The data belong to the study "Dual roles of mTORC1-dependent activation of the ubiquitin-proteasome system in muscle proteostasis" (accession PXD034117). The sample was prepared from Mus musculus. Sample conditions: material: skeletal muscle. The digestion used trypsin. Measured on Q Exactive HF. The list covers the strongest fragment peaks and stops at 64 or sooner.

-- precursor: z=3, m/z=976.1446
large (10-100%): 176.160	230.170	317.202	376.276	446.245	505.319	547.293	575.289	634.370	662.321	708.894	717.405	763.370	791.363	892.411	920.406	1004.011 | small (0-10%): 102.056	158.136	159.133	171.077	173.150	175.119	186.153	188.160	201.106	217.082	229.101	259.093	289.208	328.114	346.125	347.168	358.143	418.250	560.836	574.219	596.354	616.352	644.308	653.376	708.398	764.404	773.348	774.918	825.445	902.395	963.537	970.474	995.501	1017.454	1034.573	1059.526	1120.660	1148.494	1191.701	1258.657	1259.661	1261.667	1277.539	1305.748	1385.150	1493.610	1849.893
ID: (+229.16)-SEESEEPMETDQNAK(+229.16)EEEK(+229.16)
Estimated confidence: firm
Runners-up: none found
Modified residues: a TMT 6/10/11-plex tag on the N-terminus, a TMT 6/10/11-plex tag on K15 and a TMT 6/10/11-plex tag on K19; Molecular formula: C112[13C]12H199N26[15N]3O49S; Precursor error: +3.9 ppm; Bonds covered: 16 of 18; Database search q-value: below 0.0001; Species: Mus musculus; Observed mass: 2925.412 Da
Marked peaks:
376.276 → y1 +K(+229.16)
505.319 → y2 +E
1120.660 → y5 +K(+229.16)EE
560.836 → y5^2
1191.701 → y6 +A
596.354 → y6^2
1305.748 → y7 +N
653.376 → y7^2
717.405 → y8^2 +Q
774.918 → y9^2 +D
825.445 → y10^2 +T
1004.011 → y13^2 +PME
317.202 → b1 +(+229.16)-S
446.245 → b2 +E
575.289 → b3 +E
662.321 → b4 +S
791.363 → b5 +E
920.406 → b6 +E
1017.454 → b7 +P
1148.494 → b8 +M
1277.539 → b9 +E
1493.610 → b11 +TD
616.352 → y3-18
708.398 → y8-18^2
708.894 → y8-17^2
995.501 → y13-17^2
1059.526 → y14-18^2
644.308 → b4-18
773.348 → b5-18
902.395 → b6-18
289.208 → a1
418.250 → a2
547.293 → a3
763.370 → a5
892.411 → a6
970.474 → prec-17^3
201.106 → internal PM-28
217.082 → internal ES
229.101 → internal PM
259.093 → internal EE
328.114 → internal EES-18
346.125 → internal EES
358.143 → internal EPM
574.219 → internal PMETD
102.056 → imm E
230.170 → intact tag